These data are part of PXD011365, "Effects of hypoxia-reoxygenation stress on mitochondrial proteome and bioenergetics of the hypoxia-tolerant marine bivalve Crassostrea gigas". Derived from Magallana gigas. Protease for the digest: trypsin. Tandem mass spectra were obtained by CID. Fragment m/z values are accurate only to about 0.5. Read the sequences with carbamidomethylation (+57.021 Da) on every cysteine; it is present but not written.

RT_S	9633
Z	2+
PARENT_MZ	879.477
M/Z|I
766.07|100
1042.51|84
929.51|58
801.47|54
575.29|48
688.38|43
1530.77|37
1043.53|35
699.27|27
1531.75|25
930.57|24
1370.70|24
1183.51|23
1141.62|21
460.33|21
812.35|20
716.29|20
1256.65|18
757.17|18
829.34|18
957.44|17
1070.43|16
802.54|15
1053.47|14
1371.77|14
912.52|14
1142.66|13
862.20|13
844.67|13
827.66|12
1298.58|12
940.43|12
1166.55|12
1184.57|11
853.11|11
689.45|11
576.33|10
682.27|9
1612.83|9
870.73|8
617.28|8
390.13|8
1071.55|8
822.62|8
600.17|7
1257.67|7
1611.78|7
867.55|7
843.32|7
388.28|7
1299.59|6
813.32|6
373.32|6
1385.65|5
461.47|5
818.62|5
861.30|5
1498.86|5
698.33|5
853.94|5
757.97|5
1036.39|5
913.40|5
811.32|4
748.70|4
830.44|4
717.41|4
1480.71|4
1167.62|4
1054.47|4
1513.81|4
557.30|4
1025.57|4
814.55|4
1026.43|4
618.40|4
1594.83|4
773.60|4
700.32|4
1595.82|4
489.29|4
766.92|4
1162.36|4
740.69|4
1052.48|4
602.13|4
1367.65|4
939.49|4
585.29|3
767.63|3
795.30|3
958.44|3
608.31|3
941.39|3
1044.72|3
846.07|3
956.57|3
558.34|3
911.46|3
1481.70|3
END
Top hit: CDLADLSRKPDIVKK 0.55; EITETIKNLQEQLAK 0.15
Observed mass: 1756.939 Da
Peak assignments (first sequence):
460.33 → b4
461.47 → b4+i
557.30 → b5-H2O
575.29 → b5
576.33 → b5+i
585.29 → y5-NH3
682.27 → y6-NH3
688.38 → b6
689.45 → b6+i
699.27 → y6
700.32 → y6+i
757.17 → b7-H2O
827.66 → y7
870.73 → precursor-H2O(2+)
1042.51 → b9-NH3
1043.53 → b9-NH3+i
1070.43 → y9
1071.55 → y9+i
1183.51 → y10
1184.57 → y10+i
1298.58 → y11
1299.59 → y11+i
1367.65 → b12-NH3
1594.83 → b14-NH3
1595.82 → b14-NH3+i
1611.78 → b14